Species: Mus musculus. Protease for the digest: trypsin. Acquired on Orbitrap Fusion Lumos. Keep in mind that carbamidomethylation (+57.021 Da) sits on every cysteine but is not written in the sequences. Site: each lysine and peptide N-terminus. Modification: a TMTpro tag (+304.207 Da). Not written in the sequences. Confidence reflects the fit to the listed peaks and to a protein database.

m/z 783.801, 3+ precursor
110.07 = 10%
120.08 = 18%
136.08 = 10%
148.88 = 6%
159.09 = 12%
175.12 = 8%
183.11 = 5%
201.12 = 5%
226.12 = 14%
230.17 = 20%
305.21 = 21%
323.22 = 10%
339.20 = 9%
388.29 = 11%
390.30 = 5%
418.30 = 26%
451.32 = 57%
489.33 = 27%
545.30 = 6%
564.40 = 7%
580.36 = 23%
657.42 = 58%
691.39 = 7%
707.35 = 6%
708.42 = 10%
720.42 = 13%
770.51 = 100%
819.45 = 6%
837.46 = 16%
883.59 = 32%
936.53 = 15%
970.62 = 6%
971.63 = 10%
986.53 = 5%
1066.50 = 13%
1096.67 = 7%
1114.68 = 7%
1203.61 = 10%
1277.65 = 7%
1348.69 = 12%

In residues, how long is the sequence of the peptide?
Length: 17 residues.

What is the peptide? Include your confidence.
- IAPALISSGISVVEQEK, 99%

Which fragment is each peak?
- 183.11: int IS-18
- 201.12: int IS
- 305.21: cleaved tag
- 390.30: a1
- 418.30: b1
- 451.32: y1
- 489.33: b2
- 580.36: y2
- 657.42: b4
- 691.39: y3-17
- 708.42: y3
- 770.51: b5
- 819.45: y4-18
- 837.46: y4
- 883.59: b6
- 936.53: y5
- 970.62: b7
- 1096.67: b9-18
- 1114.68: b9

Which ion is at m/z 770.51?
The ion observed at m/z 770.51 is b5. It represents the first 5 residues (IAPAL), charge 1+.

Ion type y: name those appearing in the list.
y1, y2, y3, y4 and y5.